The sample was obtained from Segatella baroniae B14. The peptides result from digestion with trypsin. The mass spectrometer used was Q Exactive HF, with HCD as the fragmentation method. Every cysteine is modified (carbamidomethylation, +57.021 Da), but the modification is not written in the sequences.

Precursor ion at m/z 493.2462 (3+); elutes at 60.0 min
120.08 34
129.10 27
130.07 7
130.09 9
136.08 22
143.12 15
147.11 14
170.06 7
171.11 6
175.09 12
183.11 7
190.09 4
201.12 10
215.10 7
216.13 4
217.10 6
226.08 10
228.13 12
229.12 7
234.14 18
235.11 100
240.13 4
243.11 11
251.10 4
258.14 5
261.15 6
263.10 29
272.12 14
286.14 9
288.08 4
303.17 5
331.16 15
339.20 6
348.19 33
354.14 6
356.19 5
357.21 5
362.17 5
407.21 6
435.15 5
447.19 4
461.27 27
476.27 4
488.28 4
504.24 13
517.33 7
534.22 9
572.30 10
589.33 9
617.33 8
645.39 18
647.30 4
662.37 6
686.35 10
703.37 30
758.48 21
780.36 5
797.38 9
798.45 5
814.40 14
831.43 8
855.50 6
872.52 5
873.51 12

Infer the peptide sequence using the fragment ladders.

The precursor ion at m/z 493.2462 carries charge 3+, so its neutral mass is 1476.717 Da.

y ladder from the C-terminus, baseline water + proton = 19.018:
y1 147.11: +128.09 = K
y2 234.14: +87.03 = S
y3 348.19: +114.05 = N
y4 461.27: +113.08 = L/I
y5 589.33: +128.06 = Q
y6 703.37: +114.04 = N
y7 831.43: +128.06 = Q
Remainder from the last y ion to MH+: 646.29 = a gap, not read here

Beginning at a proton (1.007), read the b ions from the N-terminus:
b2 263.10: +262.09 = a gap that may be D + F, or M + M (this step gives no order)
b3 362.17: +99.07 = V
b5 534.22: +172.05 = a gap that may be D + G (this step gives no order)
b6 647.30: +113.08 = L/I

Putting the steps together: <262.09>V<172.05>LQNQLNSK. This is not a full sequence. I and L are not distinguished.

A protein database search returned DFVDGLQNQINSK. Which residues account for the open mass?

The gap of 262.09 is DF, calculated 262.095.
The gap of 172.05 is DG, calculated 172.048.
The whole peptide comes to 1476.721 Da, against 1476.717 measured.

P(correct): 99%
Assignments:
* 120.08 = immonium F
* 129.10 = y1-18
* 130.09 = y1-17
* 143.12 = int. GL-28
* 147.11 = y1
* 171.11 = int. GL
* 215.10 = int. VD
* 216.13 = y2-18
* 228.13 = int. IN
* 234.14 = y2
* 235.11 = a2
* 243.11 = int. QN
* 263.10 = b2
* 272.12 = int. VDG
* 286.14 = int. DGL
* 331.16 = y3-17
* 348.19 = y3
* 356.19 = int. LQN
* 362.17 = b3
* 407.21 = y7-18^2
* 461.27 = y4
* 534.22 = b5
* 572.30 = y5-17
* 589.33 = y5
* 647.30 = b6
* 686.35 = y6-17
* 703.37 = y6
* 814.40 = y7-17
* 831.43 = y7